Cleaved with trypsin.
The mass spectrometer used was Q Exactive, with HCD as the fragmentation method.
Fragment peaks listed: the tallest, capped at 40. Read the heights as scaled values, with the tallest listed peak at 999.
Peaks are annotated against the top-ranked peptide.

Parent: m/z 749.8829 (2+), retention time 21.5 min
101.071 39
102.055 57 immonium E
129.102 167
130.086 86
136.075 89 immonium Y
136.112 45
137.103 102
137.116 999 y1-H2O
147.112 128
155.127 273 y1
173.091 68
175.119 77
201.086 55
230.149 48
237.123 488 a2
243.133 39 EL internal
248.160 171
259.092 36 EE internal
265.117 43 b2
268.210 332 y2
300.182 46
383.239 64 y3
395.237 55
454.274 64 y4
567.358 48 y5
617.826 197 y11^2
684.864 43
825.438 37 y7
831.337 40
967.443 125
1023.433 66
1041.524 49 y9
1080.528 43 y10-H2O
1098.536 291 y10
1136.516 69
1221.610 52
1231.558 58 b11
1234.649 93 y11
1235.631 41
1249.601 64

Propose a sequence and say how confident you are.
TYK(+8)GSEEELADIK(+8)
Probability correct: 99%

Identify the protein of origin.
DnaJ homolog subfamily C member 9 (DNAJC9, Q8WXX5), residues 119 to 131.